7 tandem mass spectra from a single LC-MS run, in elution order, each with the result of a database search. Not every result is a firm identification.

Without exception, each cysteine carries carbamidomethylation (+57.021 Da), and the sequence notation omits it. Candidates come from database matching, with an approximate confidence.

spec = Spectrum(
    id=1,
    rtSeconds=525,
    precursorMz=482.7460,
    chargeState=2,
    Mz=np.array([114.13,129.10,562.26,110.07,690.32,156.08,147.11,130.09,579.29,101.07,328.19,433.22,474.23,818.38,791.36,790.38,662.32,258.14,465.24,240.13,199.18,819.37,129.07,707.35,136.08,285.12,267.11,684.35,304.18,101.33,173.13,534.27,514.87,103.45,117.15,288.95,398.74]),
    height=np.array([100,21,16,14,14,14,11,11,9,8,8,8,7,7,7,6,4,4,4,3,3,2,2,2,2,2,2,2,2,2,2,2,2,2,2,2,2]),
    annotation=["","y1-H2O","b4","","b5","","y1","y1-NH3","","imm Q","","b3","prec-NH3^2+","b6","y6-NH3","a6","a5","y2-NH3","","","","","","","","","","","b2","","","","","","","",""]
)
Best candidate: RFEEQQK - 75%; or something unlisted - 25%

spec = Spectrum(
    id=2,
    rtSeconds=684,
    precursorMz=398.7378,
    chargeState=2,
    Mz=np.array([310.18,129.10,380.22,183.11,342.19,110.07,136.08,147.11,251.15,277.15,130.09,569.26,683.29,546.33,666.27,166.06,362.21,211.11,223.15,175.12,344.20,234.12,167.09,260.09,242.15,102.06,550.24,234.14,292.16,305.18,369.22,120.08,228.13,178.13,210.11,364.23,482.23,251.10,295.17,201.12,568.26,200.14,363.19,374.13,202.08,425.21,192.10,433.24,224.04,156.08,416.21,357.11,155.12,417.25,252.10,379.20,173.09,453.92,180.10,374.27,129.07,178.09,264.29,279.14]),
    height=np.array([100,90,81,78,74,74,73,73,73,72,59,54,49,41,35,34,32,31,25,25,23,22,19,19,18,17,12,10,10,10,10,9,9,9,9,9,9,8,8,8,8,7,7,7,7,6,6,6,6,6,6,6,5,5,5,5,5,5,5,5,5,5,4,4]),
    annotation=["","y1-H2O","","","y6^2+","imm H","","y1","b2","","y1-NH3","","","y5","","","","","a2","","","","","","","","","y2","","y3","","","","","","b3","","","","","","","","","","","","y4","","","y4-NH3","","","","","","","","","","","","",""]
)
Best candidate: LHLQASK - 99%
Calculated monoisotopic mass: 795.4603 Da
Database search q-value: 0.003

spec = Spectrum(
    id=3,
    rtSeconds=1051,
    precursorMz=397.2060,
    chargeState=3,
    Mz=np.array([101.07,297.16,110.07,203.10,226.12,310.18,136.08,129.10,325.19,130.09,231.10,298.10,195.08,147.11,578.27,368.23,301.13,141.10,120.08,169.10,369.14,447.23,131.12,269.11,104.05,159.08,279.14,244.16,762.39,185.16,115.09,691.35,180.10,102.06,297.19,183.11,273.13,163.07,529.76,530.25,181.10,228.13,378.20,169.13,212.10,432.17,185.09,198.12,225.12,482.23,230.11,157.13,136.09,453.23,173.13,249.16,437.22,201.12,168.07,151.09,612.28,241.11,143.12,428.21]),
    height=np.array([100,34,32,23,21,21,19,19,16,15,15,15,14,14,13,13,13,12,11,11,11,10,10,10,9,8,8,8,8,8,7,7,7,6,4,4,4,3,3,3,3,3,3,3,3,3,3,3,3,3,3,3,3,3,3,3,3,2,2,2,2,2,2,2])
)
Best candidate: no confident match

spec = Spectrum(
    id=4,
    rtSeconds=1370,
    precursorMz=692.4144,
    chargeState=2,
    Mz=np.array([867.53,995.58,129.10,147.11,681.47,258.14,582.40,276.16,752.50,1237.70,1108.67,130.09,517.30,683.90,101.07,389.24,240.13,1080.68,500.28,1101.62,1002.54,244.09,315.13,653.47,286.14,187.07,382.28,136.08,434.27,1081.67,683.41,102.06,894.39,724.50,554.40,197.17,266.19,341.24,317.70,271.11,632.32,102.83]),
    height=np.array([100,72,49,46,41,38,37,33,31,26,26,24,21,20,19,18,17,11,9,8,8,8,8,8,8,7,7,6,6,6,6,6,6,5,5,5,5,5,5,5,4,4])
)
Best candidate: not identified

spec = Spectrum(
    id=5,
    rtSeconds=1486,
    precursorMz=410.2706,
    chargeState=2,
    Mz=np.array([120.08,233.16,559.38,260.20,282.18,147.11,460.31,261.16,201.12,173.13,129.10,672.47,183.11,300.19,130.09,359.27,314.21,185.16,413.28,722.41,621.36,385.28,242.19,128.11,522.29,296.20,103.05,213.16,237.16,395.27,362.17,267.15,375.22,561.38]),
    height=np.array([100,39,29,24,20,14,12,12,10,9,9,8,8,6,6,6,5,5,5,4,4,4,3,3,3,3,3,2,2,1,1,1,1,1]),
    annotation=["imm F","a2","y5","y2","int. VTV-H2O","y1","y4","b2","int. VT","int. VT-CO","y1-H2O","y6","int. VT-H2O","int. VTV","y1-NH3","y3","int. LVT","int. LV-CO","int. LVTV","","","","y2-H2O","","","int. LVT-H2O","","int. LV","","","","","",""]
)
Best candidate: FLVTVIK - 95%
Calculated monoisotopic mass: 818.5266 Da
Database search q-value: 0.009

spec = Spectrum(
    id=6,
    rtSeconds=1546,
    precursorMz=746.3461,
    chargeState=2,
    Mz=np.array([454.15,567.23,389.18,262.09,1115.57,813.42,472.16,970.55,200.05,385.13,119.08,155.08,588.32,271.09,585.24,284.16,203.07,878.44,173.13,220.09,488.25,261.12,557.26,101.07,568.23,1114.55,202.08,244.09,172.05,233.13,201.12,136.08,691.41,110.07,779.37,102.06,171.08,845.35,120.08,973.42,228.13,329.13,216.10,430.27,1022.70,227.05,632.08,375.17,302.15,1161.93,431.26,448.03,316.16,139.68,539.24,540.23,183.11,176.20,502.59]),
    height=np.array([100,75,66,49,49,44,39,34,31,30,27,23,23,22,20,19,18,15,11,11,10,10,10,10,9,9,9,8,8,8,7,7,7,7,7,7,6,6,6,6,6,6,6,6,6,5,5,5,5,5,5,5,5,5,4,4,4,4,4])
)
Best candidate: none found

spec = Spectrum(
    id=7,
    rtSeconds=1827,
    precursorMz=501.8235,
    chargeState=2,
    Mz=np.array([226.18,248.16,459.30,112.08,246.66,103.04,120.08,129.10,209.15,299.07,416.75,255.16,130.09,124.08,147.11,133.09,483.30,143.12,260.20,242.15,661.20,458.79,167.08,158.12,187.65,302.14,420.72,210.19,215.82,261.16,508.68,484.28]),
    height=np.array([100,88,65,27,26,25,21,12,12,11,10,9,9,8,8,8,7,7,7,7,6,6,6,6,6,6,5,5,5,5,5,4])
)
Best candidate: not identified

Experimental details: Cleavage enzyme: trypsin. Source instrument: Q Exactive.